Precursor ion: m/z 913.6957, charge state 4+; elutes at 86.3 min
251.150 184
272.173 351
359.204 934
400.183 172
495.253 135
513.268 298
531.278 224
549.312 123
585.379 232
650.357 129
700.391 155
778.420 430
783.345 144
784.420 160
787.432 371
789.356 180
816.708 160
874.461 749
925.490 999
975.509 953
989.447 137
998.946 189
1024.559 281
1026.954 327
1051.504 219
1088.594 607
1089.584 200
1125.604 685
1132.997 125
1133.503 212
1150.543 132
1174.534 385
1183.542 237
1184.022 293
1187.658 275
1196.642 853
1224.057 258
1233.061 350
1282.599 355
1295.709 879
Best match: IHTQEEALEVMDMLHSMGPDTVVITSSDLLSPR [90%]
Modified residues: none
Chemical formula: C155H255N41O54S3
Mass error: -2.6 ppm
Matched intensity: 54%
Species: Bos taurus
Fragment ions: 251.150 = b2, 272.173 = y2, 359.204 = y3, 585.379 = y5, 700.391 = y6, 787.432 = y7, 789.356 = b21 3+, 874.461 = y8, 975.509 = y9, 989.447 = b17-H2O 2+, 1026.954 = b18 2+, 1051.504 = b9, 1088.594 = y10, 1132.997 = b20 2+, 1133.503 = b20 2+ 13C, 1174.534 = b21-H2O 2+, 1183.542 = b21 2+, 1187.658 = y11, 1224.057 = b22-H2O 2+, 1233.061 = b22 2+, 1282.599 = b23 2+
Apparently also in the isolation window: SSVSGIVATVFGATGFLGR/2 at m/z 913.49, with 531.278 = b6, 549.312 = y5, 650.357 = y6, 778.420 = y8, 925.490 = y9, 1024.559 = y10, 1125.604 = y11, 1196.642 = y12, 1295.709 = y13

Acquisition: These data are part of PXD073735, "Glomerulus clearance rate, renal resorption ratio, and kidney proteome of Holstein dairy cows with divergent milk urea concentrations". Derived from Bos taurus. Digest: trypsin. MS/MS acquired on Q Exactive HF.